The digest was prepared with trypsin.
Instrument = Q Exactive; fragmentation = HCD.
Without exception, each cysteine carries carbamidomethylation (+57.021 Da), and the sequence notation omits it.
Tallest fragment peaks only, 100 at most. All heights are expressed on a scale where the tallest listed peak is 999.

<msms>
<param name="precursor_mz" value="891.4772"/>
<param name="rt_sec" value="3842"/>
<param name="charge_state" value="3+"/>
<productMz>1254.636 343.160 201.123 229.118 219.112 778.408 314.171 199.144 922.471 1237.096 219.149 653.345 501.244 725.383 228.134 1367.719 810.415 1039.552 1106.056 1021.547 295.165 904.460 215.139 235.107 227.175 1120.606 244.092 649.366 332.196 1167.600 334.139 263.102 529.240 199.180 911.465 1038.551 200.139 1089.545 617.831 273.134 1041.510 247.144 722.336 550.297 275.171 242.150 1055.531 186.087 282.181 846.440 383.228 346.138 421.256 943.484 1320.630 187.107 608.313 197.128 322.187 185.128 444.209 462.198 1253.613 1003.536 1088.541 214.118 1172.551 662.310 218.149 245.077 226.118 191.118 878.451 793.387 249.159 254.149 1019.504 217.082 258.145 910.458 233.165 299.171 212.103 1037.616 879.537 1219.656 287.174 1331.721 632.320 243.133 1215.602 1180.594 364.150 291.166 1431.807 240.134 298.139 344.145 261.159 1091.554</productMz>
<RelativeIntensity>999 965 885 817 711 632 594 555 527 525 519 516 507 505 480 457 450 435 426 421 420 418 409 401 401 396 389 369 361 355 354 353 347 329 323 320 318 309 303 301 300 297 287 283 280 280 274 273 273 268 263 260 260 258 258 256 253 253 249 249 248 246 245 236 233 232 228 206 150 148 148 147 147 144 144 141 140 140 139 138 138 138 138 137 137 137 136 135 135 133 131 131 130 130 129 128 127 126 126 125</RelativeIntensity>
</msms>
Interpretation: VSGGLHGVGASVVNALSEFLEVEVFR 99%
Modified residues: none; Calculated mass: 2671.3970 Da; Precursor mass error: +4.8 ppm; Explained intensity: 29%; Bond coverage: 15 of 25; Protein: DNA gyrase subunit B (gyrB, A3DHZ9); Taxon: Acetivibrio thermocellus; Residues the ladder does not order: V1-S2, G3-G7, V8-S11, F19-L20, F25-R26
Fragment matches: 1254.636 is y10, 778.408 is y6, 922.471 is b11, 653.345 is b15++, 228.134 is int. GGL, 1367.719 is y11, 1021.547 is b12, 904.460 is b11-H2O, 1120.606 is b13, 649.366 is y5, 1167.600 is y9, 1038.551 is y8, 617.831 is b14++, 550.297 is y4, 346.138 is int. SEF-H2O, 421.256 is y3, 187.107 is b2, 608.313 is b7, 322.187 is y2, 1003.536 is b12-H2O, 214.118 is int. GVG, 226.118 is b3-H2O, 258.145 is int. ASV, 299.171 is int. NAL, 364.150 is int. SEF, 240.134 is int. ASV-H2O